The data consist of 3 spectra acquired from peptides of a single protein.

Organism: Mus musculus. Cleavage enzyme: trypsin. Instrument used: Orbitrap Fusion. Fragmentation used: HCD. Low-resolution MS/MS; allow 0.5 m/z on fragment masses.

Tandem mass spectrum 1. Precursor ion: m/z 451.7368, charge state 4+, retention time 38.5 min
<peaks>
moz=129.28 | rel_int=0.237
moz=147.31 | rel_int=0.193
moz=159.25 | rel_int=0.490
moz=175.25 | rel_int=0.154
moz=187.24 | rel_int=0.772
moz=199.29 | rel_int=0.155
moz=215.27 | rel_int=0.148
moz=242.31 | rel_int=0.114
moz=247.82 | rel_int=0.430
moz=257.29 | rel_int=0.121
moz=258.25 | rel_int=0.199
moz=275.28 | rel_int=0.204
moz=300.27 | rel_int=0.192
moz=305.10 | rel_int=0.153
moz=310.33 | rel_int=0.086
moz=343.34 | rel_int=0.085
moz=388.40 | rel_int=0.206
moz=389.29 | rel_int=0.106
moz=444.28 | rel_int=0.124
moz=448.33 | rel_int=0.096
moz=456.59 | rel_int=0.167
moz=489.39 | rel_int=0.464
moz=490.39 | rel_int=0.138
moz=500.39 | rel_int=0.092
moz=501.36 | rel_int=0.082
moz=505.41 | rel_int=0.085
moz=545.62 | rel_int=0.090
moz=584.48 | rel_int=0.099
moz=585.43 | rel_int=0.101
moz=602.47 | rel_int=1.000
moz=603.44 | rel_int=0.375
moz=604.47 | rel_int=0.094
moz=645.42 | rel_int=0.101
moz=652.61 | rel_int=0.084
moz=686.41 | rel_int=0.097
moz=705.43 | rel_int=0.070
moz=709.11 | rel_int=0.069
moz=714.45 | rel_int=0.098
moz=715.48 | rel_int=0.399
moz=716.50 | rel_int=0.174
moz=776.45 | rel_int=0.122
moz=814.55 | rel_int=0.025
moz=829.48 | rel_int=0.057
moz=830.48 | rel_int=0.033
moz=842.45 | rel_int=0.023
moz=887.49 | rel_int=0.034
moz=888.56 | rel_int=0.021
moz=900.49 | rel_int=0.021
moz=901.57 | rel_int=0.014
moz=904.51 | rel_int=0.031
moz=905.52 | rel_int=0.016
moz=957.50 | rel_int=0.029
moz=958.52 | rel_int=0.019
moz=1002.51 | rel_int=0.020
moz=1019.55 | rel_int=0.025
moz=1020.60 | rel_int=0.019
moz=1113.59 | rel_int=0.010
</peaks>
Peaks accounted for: y1 +K at 147.31, y2 +K at 275.28, y3 +L at 388.40, y5 +EQ at 645.42, y6 +M at 776.45, y7 +Q at 904.51, y8 +D at 1019.55, b2 +AD at 187.24, b3 +L at 300.27, b4 +R at 456.59, b5 +E at 585.43, b6 +T at 686.41, b8 +VD at 900.49, b12++ at 709.11, b14++ +LK at 829.48, y2-H2O at 257.29, y2-NH3 at 258.25, y7-NH3 at 887.49, a2 at 159.25, y7-NH3 isotope at 888.56, b8 isotope at 901.57, y7 isotope at 905.52, y8 isotope at 1020.60
Best match: ADLRETVDQMEQLKK (99%)

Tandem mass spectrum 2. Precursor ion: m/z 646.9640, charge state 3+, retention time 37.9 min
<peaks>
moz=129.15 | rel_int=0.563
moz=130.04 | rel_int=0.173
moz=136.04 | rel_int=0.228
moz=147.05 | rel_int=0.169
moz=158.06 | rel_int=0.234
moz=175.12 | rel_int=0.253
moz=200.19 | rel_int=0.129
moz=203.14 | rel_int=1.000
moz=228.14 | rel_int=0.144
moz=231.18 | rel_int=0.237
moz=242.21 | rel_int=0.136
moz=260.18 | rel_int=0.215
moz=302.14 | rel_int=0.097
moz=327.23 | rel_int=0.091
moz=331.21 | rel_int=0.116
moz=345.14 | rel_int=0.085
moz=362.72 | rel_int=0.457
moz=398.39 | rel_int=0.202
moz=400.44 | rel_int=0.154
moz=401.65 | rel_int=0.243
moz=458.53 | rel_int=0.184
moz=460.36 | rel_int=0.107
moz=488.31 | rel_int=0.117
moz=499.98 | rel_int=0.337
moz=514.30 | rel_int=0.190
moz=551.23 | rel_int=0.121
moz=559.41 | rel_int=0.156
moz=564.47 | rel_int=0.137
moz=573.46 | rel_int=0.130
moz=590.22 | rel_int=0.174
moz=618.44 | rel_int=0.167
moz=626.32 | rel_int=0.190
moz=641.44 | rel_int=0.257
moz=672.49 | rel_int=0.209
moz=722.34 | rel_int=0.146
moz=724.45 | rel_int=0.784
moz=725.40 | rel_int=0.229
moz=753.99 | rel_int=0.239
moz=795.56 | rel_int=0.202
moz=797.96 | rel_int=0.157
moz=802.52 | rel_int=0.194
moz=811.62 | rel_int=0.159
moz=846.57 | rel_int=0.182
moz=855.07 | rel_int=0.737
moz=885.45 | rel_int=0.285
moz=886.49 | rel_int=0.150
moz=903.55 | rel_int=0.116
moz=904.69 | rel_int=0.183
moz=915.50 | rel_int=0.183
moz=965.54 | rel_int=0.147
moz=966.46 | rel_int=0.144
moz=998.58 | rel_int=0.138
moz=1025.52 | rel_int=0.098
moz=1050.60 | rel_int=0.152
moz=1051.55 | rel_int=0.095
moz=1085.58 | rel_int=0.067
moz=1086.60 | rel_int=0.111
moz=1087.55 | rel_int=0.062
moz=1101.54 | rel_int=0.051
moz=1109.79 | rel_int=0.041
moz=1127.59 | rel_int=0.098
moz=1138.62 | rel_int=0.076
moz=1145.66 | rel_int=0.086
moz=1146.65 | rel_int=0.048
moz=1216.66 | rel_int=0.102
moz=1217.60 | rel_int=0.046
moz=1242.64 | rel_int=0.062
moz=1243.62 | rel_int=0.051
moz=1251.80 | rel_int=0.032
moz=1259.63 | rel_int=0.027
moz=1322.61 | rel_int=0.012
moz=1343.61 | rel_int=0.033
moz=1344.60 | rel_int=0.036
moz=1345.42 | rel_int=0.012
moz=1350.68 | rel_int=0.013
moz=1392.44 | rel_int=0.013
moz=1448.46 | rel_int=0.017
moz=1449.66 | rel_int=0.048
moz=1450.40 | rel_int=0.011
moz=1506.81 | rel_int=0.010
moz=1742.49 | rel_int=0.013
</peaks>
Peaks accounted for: y1 +K at 147.05, y2 +L at 260.18, y6++ at 331.21, y8 +SH at 885.45, y9 +I at 998.58, y9++ at 499.98, y10 +E at 1127.59, y10++ at 564.47, y11 +D at 1242.64, y12 +T at 1343.61, y12++ at 672.49, y13 +Y at 1506.81, y13++ at 753.99, y14++ +D at 811.62, y15++ +S at 855.07, y16++ +V at 904.69, b2 +MV at 231.18, y1-H2O at 129.15, y2-H2O at 242.21, y14-H2O++ at 802.52, a2 at 203.14, imm(Y) at 136.04, y8 isotope at 886.49, y11 isotope at 1243.62
Best match: MVSDYTDEISHTQGDLK (99%)

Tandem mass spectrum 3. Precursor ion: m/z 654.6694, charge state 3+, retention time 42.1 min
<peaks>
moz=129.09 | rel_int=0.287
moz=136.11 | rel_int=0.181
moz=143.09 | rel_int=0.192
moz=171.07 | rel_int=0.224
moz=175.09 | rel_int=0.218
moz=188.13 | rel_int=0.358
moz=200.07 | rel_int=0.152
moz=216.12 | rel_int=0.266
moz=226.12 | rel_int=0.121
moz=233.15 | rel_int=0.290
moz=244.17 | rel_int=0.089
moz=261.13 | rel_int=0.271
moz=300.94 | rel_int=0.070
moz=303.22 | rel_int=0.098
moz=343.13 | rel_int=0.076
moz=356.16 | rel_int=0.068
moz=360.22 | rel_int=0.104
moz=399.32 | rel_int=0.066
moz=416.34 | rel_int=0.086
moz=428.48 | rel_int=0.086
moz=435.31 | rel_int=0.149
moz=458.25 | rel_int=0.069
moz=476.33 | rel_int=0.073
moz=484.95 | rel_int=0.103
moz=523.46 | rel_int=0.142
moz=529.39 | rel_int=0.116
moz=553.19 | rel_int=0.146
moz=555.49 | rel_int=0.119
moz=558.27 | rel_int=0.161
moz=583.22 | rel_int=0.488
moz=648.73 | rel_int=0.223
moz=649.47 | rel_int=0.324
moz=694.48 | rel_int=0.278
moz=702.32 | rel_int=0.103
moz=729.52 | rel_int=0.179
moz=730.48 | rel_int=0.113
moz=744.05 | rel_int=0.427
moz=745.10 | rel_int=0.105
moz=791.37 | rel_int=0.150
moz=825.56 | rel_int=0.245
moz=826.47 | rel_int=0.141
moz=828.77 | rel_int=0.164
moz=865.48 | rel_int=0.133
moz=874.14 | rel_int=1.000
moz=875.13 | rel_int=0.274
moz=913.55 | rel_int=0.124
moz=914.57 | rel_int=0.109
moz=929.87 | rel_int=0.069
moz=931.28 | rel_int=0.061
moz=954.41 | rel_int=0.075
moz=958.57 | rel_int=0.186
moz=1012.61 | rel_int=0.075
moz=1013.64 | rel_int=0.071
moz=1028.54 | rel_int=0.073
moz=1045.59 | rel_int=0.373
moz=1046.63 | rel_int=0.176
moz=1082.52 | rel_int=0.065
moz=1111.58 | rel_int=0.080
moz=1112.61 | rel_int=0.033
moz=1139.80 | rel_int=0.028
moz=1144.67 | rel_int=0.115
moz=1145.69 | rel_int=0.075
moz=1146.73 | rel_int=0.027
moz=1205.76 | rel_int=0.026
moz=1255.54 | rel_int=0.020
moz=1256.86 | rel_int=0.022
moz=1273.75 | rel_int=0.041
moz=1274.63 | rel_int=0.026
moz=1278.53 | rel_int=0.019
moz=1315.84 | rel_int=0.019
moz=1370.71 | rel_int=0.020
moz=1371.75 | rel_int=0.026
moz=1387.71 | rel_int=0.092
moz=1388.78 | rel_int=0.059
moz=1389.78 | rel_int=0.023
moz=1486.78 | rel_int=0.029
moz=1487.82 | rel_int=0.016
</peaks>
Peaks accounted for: y1 +R at 175.09, y2 +K at 303.22, y3 +L at 416.34, y4 +L at 529.39, y5++ +A at 300.94, y6 +E at 729.52, y8 +ND at 958.57, y9 +S at 1045.59, y9++ at 523.46, y10 +V at 1144.67, y11 +E at 1273.75, y12 +N at 1387.71, y12++ at 694.48, y13 +V at 1486.78, y13++ at 744.05, y14++ +Y at 825.56, y15++ +P at 874.14, y15+++ at 583.22, b2 +NT at 216.12, b4 +PY at 476.33, y3-NH3 at 399.32, y9-NH3 at 1028.54, b4-H2O at 458.25, b5-NH3 at 558.27, a2 at 188.13, p-H2O+++ at 648.73, imm(Y) at 136.11, y9 isotope at 1046.63, y10 isotope at 1145.69, y11 isotope at 1274.63, y12 isotope at 1388.78, y13 isotope at 1487.82
Best match: NTPYVNEVSNDEALLKR (99%)

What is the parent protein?
Centromere-associated protein E (Cenpe, Q6RT24).